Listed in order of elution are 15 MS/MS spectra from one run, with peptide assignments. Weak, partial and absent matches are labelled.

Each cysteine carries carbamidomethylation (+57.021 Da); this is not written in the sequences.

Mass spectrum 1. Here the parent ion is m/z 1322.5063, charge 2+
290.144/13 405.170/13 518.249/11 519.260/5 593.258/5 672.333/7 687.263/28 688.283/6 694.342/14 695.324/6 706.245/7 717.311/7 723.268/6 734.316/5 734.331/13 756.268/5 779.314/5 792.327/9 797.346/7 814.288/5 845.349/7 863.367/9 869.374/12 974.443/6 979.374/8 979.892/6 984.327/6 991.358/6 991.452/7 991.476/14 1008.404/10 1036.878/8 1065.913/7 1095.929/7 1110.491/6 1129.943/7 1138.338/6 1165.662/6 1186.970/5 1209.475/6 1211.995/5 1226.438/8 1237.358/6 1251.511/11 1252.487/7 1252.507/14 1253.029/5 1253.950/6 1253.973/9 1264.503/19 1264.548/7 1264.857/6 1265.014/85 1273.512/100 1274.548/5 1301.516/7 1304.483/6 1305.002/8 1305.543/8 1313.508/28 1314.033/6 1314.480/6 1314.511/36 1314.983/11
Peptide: EGEAAGGDHETES(ph)TSDKETDIDDR (unlikely, 30%) or EGEAAGGDHETESTS(ph)DKETDIDDR (unlikely, 20%) or EGEAAGGDHET(ph)ESTSDKETDIDDR (unlikely, 20%) or EGEAAGGDHETEST(ph)SDKETDIDDR (unlikely, 15%)
Organism: Homo sapiens
Peak assignments (best match): y2+ at 290.144, y3+ at 405.170, y4+ at 518.249, y6+ at 734.331, y7+ at 863.367, y8+ at 991.476, y16++ at 979.374, y17++ at 1036.878, b8+ at 687.263, y6-NH3+ at 717.311, y7-H2O+ at 845.349, y8-NH3+ at 974.443, y14-H3PO4++ at 797.346, b13-H3PO4+ at 1252.487, b23-H2O++ at 1226.438, prec-H3PO4++ at 1273.512, prec-H2O++ at 1313.508

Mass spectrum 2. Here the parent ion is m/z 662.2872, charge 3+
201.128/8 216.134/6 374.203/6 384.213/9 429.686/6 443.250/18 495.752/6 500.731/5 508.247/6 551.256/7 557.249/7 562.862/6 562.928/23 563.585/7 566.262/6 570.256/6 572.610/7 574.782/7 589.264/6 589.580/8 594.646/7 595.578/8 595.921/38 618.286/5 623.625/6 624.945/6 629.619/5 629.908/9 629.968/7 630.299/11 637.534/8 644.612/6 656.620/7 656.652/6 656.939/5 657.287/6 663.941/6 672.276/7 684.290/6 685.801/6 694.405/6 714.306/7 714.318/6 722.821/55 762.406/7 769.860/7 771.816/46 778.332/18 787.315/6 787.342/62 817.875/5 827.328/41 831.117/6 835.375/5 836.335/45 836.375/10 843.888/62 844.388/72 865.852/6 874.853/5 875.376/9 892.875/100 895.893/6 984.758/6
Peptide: SLLEGQEDHYNNLS(ph)ASK (possible, 60%) or SLLEGQEDHYNNLSAS(ph)K (unlikely, 30%)
Organism: Homo sapiens
Peak assignments (best match): y13++ at 771.816, y14++ at 836.335, y15++ at 892.875, b4+ at 443.250, y2-H2O+ at 216.134, y4-H3PO4+ at 374.203, y9-H3PO4++ at 508.247, y13-H3PO4++ at 722.821, y14-H3PO4++ at 787.342, y14-H2O++ at 827.328, y15-H3PO4++ at 843.888, prec-NH3+++ at 656.620, y15-H3PO4++ isotope at 844.388

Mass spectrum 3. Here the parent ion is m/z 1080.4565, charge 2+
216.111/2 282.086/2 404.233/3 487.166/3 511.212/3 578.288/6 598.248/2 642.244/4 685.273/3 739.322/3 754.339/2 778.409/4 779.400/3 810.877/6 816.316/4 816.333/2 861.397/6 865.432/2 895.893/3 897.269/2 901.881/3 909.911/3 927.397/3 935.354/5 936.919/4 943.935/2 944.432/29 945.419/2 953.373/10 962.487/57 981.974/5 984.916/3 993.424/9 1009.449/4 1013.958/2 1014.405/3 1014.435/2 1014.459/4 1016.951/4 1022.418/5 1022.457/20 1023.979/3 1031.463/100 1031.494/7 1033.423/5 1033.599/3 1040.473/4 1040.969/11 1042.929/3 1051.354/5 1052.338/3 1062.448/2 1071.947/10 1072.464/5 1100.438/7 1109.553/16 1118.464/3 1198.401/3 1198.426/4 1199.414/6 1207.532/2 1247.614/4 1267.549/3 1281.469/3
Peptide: SSPS(ph)TENMHFPSSISSQTR (probable, 90%) or SSPST(ph)ENMHFPSSISSQTR (unlikely, 5%)
Mods: phosphorylation on S4 | Calculated monoisotopic mass: 2158.8991 Da | Organism: Homo sapiens
Peak assignments (best match): y3+ at 404.233, y5+ at 578.288, y7+ at 778.409, y8+ at 865.432, y9+ at 962.487, y10+ at 1109.553, y14++ at 810.877, y15++ at 861.397, y17++ at 993.424, b9+ at 1051.354, b10+ at 1198.426, y16-H3PO4++ at 895.893, y17-H3PO4++ at 944.432, y17-NH3++ at 984.916, b7-H3PO4+ at 685.273, b8-H3PO4+ at 816.316, b8-NH3+ at 897.269, b9-H3PO4+ at 953.373, b10-H3PO4+ at 1100.438, prec-H3PO4++ at 1031.463, prec-NH3++ at 1071.947

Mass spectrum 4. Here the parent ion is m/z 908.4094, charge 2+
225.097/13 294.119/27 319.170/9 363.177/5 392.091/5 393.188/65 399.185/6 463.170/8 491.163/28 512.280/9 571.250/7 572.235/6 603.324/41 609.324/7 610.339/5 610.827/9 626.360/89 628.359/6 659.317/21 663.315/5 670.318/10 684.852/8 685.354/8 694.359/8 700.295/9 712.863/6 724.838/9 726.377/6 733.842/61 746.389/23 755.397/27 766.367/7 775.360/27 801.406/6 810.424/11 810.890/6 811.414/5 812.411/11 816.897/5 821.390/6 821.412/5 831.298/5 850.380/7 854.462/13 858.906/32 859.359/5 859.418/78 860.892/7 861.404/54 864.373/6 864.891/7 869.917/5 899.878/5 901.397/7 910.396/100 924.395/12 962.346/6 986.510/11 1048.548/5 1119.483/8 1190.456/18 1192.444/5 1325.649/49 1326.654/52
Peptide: SHS(ph)VPENMVEPPLSGR (probable, 95%)
Mods: phosphorylation on S3 | Calculated monoisotopic mass: 1814.8022 Da | Organism: Homo sapiens
Peak assignments: y3+ at 319.170, y6+ at 626.360, y7+ at 755.397, y8+ at 854.462, y12+ at 1325.649, y13++ at 712.863, y15++ at 864.891, b2+ at 225.097, b3+ at 392.091, b4+ at 491.163, b7+ at 831.298, b8+ at 962.346, b10+ at 1190.456, y5-NH3+ at 512.280, y6-NH3+ at 609.324, b3-H3PO4+ at 294.119, b4-H3PO4+ at 393.188, b8-H3PO4+ at 864.373, a4+ at 463.170, prec-H3PO4++ at 859.418, prec-NH3++ at 899.878, internal PENMV at 571.250, internal PENMVE at 700.295, y12+ isotope at 1326.654

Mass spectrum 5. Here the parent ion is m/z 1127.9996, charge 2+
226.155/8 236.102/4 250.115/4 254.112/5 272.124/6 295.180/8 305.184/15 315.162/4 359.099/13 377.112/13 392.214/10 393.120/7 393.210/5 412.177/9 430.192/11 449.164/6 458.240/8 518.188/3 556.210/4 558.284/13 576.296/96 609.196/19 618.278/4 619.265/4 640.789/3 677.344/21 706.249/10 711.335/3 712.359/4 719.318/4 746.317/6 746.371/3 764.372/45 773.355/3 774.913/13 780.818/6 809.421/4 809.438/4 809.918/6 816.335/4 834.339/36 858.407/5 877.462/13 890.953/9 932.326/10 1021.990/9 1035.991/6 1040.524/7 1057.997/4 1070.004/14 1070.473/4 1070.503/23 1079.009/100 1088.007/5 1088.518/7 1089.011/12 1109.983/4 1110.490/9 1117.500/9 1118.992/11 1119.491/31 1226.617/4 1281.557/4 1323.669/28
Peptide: DTCYS(ph)PKPSVYLSTPSSASK (confident, 99%)
Mods: phosphorylation on S5 | Calculated monoisotopic mass: 2253.9865 Da | Organism: Homo sapiens
Peak assignments: y3+ at 305.184, y4+ at 392.214, y6+ at 576.296, y7+ at 677.344, y8+ at 764.372, y9+ at 877.462, y10+ at 1040.524, y12+ at 1226.617, y13+ at 1323.669, y15++ at 774.913, y16++ at 858.407, y19++ at 1070.473, b3+ at 377.112, b7+ at 932.326, b12++ at 746.317, y6-H2O+ at 558.284, y8-H2O+ at 746.371, y16-H3PO4++ at 809.421, y17-H3PO4++ at 890.953, b3-H2O+ at 359.099, b5-H3PO4+ at 609.196, b6-H3PO4+ at 706.249, b7-H3PO4+ at 834.339, b10-H3PO4+ at 1117.500, b11-H3PO4++ at 640.789, b13-H2O++ at 780.818, prec-H3PO4++ at 1079.009, prec-H2O++ at 1118.992, prec-NH3++ at 1119.491, internal PK at 226.155, internal PSS-H2O at 254.112, internal PSS at 272.124, internal PSSAS at 430.192, y16-H3PO4++ isotope at 809.918

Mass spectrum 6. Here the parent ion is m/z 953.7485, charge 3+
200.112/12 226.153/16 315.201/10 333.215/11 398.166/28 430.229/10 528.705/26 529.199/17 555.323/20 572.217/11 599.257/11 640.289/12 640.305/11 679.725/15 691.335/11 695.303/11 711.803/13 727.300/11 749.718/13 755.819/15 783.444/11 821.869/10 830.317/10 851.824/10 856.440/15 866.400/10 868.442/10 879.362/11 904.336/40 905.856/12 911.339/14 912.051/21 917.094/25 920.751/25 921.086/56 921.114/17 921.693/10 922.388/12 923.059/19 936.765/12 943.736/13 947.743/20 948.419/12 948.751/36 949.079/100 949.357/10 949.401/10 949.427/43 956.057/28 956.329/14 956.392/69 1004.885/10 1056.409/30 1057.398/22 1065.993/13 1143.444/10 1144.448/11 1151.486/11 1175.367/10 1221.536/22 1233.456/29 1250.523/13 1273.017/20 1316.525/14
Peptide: KPWTCFPKPSNS(ph)QPTS(ph)PSLEDPAK (possible, 55%) or KPWTCFPKPS(ph)NSQPTS(ph)PSLEDPAK (unlikely, 10%) or KPWTCFPKPSNS(ph)QPT(ph)SPSLEDPAK (unlikely, 10%)
Peak assignments (best match): y3+ at 315.201, y4+ at 430.229, y8+ at 856.440, y11+ at 1221.536, b2+ at 226.153, b12++ at 755.819, b21++ at 1273.017, prec-H3PO4+++ at 921.086, prec-H2O+++ at 947.743

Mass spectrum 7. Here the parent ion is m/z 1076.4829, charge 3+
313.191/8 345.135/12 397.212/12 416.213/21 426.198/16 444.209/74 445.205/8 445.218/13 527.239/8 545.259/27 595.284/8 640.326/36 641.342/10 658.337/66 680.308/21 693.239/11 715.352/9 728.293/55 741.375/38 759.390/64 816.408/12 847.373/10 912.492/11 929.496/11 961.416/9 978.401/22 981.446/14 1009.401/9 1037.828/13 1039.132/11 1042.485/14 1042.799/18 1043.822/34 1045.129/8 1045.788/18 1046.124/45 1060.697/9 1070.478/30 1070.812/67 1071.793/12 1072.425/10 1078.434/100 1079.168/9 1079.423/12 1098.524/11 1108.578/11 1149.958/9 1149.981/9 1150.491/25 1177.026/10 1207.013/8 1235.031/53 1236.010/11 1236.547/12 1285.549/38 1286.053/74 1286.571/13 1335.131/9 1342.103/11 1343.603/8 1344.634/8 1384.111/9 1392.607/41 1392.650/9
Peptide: ATDGVTLTGINQTGDQSLPS(ph)KPSSVS(ph)SYEK (unlikely, 10%) or ATDGVTLTGINQTGDQSLPS(ph)KPSS(ph)VSSYEK (unlikely, 10%) or ATDGVTLTGINQTGDQSLPSKPS(ph)SVS(ph)SYEK (unlikely, 10%) or ATDGVTLTGINQTGDQSLPS(ph)KPS(ph)SVSSYEK (unlikely, 10%)
Peak assignments (best match): y5+ at 693.239, y12++ at 728.293, y17++ at 978.401, y20++ at 1149.981, y22++ at 1235.031, y23++ at 1285.549, y24++ at 1342.103, y25++ at 1392.607, b4+ at 345.135, b5+ at 444.209, b6+ at 545.259, b7+ at 658.337, b8+ at 759.390, b9+ at 816.408, b10+ at 929.496, y23-H3PO4++ at 1236.547, y25-NH3++ at 1384.111, b5-H2O+ at 426.198, b6-H2O+ at 527.239, b7-H2O+ at 640.326, b8-H2O+ at 741.375, a5+ at 416.213, prec-H3PO4+++ at 1043.822, prec-H2O+++ at 1070.478, prec-NH3+++ at 1070.812, y20++ isotope at 1150.491, y23++ isotope at 1286.053

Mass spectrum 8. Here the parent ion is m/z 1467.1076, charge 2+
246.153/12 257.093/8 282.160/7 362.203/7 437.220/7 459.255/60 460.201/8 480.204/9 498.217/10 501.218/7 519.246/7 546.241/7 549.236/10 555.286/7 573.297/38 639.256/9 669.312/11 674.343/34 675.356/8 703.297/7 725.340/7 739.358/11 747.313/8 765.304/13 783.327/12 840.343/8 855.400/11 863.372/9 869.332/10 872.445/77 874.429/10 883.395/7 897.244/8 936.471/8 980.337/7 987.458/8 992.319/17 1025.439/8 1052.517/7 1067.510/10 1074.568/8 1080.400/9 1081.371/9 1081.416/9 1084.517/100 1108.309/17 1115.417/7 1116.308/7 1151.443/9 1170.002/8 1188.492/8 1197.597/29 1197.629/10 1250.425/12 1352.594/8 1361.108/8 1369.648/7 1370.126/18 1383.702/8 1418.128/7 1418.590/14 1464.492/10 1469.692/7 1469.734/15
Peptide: EEGS(ph)LS(ph)DTEADAVSGQLPDPTTNPSAGK (possible, 50%) or EEGS(ph)LSDT(ph)EADAVSGQLPDPTTNPSAGK (unlikely, 20%) or EEGSLS(ph)DT(ph)EADAVSGQLPDPTTNPSAGK (unlikely, 15%)
Organism: Homo sapiens
Peak assignments (best match): y4+ at 362.203, y5+ at 459.255, y6+ at 573.297, y7+ at 674.343, y9+ at 872.445, y10+ at 987.458, y11+ at 1084.517, y12+ at 1197.597, y15+ at 1469.734, b9+ at 1108.309, b13+ at 1464.492, y6-H2O+ at 555.286, y11-NH3+ at 1067.510, b5-H3PO4+ at 498.217, b10-H3PO4+ at 1081.371, prec-H3PO4++ at 1418.128

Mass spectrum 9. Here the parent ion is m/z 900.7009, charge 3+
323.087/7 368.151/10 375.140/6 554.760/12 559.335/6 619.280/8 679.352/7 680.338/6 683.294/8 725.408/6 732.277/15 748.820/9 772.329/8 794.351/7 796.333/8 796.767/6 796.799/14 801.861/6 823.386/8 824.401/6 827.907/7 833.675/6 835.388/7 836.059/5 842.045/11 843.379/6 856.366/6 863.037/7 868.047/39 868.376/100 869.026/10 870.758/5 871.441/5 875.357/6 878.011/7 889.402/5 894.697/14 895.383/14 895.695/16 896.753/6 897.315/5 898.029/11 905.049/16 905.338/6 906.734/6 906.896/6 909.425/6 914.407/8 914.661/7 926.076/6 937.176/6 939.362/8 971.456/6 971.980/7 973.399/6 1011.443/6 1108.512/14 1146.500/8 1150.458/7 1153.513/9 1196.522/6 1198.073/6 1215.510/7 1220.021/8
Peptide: S(ph)PGSGSQSSGWHEVEPGMPS(ph)PTTLK (likely, 75%) or SPGS(ph)GSQSSGWHEVEPGMPS(ph)PTTLK (unlikely, 5%)
Peak assignments (best match): y5+ at 559.335, y7+ at 823.386, y9+ at 1011.443, y10+ at 1108.512, y10++ at 554.760, y11++ at 619.280, y14++ at 801.861, y21++ at 1146.500, b14++ at 732.277, b15++ at 796.799, b18++ at 939.362, y7-H3PO4+ at 725.408, y16-H2O++ at 914.407, b5-H3PO4+ at 368.151, b14-H3PO4++ at 683.294, b16-H3PO4++ at 796.333, prec-H3PO4+++ at 868.047, prec-H2O+++ at 894.697, prec-H3PO4+++ isotope at 868.376

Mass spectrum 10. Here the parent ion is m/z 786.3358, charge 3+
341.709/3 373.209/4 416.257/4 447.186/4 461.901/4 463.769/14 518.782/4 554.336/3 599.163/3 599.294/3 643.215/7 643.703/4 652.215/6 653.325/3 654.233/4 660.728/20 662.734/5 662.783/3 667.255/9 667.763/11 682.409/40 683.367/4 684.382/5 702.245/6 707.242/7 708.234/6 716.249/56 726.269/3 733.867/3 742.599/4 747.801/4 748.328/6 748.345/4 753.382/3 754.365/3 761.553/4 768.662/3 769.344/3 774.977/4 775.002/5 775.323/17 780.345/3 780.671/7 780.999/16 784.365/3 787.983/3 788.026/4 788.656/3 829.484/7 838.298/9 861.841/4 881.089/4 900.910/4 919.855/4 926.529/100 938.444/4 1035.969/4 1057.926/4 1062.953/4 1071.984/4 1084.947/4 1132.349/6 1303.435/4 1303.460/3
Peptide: S(ph)ESVDKCMDGNQPFPVLEPK (likely, 65%) or SES(ph)VDKCMDGNQPFPVLEPK (unlikely, 25%)
Organism: Homo sapiens
Peak assignments (best match): y3+ at 373.209, y6+ at 682.409, y6++ at 341.709, y7+ at 829.484, y8+ at 926.529, y8++ at 463.769, b6+ at 726.269, b9+ at 1132.349, b11+ at 1303.435, b11++ at 652.215, b12++ at 716.249, b14++ at 838.298, b11-H2O++ at 643.215, b11-NH3++ at 643.703, b12-H3PO4++ at 667.255, b12-H2O++ at 707.242, prec-H2O+++ at 780.345, prec-NH3+++ at 780.671, b12-H3PO4++ isotope at 667.763, prec-NH3+++ isotope at 780.999

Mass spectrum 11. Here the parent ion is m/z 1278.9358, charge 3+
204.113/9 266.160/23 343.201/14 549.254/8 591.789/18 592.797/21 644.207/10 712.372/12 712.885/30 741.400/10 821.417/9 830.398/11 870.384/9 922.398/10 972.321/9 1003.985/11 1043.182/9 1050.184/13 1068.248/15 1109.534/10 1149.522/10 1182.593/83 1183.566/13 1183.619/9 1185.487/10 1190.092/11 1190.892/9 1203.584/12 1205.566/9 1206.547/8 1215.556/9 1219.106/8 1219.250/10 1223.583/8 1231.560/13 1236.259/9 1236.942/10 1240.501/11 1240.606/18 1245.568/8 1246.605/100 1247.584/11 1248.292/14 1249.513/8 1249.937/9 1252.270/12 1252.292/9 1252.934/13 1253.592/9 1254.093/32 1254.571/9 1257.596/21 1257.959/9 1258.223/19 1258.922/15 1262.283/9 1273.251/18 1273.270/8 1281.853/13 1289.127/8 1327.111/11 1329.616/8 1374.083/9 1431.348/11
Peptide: KHNLFEDNM(ox)ALPSESVSS(ph)LTDLKPPTGSNQASPAR (unlikely, 15%) or KHNLFEDNM(ox)ALPSESVS(ph)SLTDLKPPTGSNQASPAR (unlikely, 15%) or KHNLFEDNM(ox)ALPSES(ph)VSSLTDLKPPTGSNQASPAR (unlikely, 10%) or KHNLFEDNM(ox)ALPS(ph)ESVSSLTDLKPPTGSNQASPAR (unlikely, 10%)
Peak assignments (best match): y8+ at 830.398, y12+ at 1182.593, y12++ at 591.789, y14++ at 712.372, y19++ at 1003.985, y24++ at 1253.592, b2+ at 266.160, b11+ at 1329.616, b21++ at 1206.547, b23++ at 1327.111, b22-NH3++ at 1254.571, prec-CH4SO+++ at 1257.596, prec-NH3+++ at 1273.270

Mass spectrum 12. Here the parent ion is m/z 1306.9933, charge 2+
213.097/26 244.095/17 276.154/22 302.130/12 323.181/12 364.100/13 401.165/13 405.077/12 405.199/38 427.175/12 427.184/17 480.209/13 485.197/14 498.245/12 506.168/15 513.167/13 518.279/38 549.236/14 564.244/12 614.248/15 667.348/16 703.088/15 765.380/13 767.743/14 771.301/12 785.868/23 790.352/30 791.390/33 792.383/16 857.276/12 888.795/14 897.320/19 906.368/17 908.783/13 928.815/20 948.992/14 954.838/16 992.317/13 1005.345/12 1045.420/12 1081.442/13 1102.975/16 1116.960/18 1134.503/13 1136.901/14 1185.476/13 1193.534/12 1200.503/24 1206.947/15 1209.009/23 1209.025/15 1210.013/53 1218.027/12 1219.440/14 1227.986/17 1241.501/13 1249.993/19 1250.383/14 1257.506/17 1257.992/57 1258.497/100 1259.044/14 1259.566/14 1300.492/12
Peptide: no confident match

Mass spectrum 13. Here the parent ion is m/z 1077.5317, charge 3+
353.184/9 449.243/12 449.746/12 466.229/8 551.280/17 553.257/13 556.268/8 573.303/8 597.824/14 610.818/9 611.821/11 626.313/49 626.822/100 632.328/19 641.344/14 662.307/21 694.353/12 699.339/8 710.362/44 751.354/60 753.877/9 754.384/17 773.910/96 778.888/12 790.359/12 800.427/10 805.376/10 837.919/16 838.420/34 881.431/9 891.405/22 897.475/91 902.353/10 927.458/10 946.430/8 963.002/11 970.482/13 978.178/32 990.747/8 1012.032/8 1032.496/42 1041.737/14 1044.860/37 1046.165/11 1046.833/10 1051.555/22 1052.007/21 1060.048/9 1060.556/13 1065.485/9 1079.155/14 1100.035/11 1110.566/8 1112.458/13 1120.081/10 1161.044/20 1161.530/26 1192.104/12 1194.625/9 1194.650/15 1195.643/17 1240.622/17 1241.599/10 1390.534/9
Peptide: AEPPASPTPPS(ph)PPPPPSPPASPSLPPAGAIDTR (likely, 70%) or AEPPASPTPPSPPPPPS(ph)PPASPSLPPAGAIDTR (unlikely, 15%)
Organism: Homo sapiens
Peak assignments (best match): y6+ at 632.328, y8+ at 800.427, y9+ at 897.475, y9++ at 449.243, y12+ at 1194.650, y12++ at 597.824, y13++ at 641.344, y16++ at 773.910, y20++ at 963.002, y22++ at 1060.048, y24++ at 1192.104, y25++ at 1240.622, b5+ at 466.229, b6+ at 553.257, b8+ at 751.354, b11+ at 1112.458, y22-NH3++ at 1051.555, b10-H2O+ at 927.458, prec-H3PO4+++ at 1044.860, internal PPASPT at 551.280, internal PPPPPS at 573.303, y9++ isotope at 449.746, y22++ isotope at 1060.556, y12+ isotope at 1195.643

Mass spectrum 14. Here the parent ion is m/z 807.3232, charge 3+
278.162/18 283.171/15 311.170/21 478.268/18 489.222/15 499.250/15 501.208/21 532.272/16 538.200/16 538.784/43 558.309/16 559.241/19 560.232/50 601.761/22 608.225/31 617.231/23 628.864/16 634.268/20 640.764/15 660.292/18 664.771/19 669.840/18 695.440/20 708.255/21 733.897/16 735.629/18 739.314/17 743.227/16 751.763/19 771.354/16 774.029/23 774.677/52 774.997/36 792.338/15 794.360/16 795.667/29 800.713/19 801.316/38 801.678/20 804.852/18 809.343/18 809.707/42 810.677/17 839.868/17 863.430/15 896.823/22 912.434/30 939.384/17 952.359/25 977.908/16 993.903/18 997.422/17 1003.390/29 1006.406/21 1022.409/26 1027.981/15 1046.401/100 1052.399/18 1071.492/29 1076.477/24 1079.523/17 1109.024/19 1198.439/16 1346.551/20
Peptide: AGSISTLDS(ph)LDFARYS(ph)DDGNR (unlikely, 35%) or AGSISTLDS(ph)LDFARY(ph)SDDGNR (unlikely, 5%) or AGSISTLDSLDFARY(ph)S(ph)DDGNR (unlikely, 5%)
Peak assignments (best match): y6+ at 743.227, y10++ at 640.764, y15++ at 952.359, y17++ at 1046.401, y16-H2O++ at 993.903, y17-H3PO4++ at 997.422, b4-H2O+ at 311.170, b6-H2O+ at 499.250, prec-H3PO4+++ at 774.677, prec-H2O+++ at 801.316

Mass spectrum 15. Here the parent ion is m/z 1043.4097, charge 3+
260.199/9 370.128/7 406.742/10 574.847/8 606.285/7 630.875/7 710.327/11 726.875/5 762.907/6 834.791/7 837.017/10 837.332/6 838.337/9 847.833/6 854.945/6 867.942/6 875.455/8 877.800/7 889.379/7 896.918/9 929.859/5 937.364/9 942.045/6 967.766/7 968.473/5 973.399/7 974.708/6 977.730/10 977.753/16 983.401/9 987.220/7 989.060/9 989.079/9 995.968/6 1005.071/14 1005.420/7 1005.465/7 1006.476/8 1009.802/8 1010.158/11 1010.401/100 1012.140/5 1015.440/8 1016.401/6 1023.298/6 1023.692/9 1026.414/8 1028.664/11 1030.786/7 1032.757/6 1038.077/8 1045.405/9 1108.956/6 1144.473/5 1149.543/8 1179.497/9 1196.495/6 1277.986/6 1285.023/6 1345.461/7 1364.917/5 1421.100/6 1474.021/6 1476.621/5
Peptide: unknown

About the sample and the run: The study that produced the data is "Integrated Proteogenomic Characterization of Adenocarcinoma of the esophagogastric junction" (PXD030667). Sample origin: Homo sapiens. Cleaved with trypsin. Which instrument? autoflex.